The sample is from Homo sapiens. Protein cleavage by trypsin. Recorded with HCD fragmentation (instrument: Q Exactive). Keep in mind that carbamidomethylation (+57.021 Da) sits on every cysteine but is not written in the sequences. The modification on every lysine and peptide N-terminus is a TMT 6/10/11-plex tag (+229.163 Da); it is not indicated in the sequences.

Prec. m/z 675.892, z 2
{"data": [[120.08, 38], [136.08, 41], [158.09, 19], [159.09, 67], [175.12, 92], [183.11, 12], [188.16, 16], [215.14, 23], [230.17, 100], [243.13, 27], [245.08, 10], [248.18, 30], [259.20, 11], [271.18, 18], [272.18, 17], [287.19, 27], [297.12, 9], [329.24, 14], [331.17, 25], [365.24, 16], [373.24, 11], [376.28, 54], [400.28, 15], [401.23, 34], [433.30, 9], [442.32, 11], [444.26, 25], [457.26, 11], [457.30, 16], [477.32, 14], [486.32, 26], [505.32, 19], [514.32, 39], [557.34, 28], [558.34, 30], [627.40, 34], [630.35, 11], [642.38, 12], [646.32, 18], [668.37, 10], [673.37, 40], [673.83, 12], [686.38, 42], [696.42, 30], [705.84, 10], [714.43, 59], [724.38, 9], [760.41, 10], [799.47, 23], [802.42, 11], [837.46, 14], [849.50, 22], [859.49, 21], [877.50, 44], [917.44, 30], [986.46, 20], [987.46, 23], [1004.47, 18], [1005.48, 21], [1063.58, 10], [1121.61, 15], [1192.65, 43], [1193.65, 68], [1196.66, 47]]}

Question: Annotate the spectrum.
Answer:
imm. Y 136.08
y1-NH3 158.09
imm. W 159.09
y1 175.12
intact tag 230.17
a1 259.20
y2-NH3 271.18
b1 287.19
a2 373.24
b2 401.23
y3-NH3 457.26
a3 486.32
b3 514.32
b4 627.40
b5-H2O 696.42
b5 714.43
y5 724.38
y6 837.46
a6 849.50
b6-H2O 859.49
b6 877.50
b7 1063.58

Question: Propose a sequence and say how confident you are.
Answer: GNILSYWIR (99%)

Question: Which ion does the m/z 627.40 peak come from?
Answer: m/z: 627.40 | Ion: b4 | Description: the first 4 residues (GNIL), charge 1+